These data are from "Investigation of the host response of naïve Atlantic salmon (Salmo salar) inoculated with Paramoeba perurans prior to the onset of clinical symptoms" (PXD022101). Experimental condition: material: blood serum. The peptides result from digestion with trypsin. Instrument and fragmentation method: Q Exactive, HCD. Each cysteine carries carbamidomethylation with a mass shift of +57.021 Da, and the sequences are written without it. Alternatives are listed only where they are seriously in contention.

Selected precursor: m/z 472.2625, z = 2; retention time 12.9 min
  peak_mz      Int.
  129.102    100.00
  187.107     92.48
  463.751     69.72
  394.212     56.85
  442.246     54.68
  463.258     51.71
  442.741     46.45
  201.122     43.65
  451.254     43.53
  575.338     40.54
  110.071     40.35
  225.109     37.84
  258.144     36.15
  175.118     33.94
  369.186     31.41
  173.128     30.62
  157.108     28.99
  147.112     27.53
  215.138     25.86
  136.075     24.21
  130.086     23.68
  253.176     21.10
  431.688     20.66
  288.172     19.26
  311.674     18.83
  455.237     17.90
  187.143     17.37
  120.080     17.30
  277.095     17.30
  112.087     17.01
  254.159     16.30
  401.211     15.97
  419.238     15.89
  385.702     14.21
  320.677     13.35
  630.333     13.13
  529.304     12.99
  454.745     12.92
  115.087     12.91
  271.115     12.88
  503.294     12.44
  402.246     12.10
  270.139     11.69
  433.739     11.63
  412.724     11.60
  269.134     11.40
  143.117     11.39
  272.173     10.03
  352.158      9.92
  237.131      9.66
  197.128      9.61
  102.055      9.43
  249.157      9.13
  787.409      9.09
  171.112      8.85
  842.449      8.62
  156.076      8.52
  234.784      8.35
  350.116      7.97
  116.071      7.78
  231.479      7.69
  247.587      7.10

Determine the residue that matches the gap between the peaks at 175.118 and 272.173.
Observed difference: 97.055. Matching residue: proline (P). Residue mass: 97.053.

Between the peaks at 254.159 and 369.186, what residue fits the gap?
The step is 115.027; aspartate (D) has residue mass 115.027 and matches it.

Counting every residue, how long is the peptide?
Peptide length = 7 residues.

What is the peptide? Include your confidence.
RPDFRPR
Estimated probability: 0.95
Lower-ranked matches: -

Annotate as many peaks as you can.
112.087 is imm(R-NH3); 120.080 is imm(F); 157.108 is y1-H2O; 175.118 is y1; 237.131 is b2-NH3; 254.159 is b2; 272.173 is y2; 288.172 is y4(2+); 352.158 is b3-NH3; 369.186 is b3; 385.702 is y6-NH3(2+); 394.212 is y6(2+); 463.258 is precursor-H2O(2+); 463.751 is precursor-NH3(2+); 575.338 is y4; 787.409 is y6

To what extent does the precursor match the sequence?
The theoretical m/z is 472.2647, which gives an error of -4.6 ppm.

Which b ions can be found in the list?
b2 and b3.

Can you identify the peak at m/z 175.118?
The identity of the m/z 175.118 peak is y1: the last residue (R), charge 1+.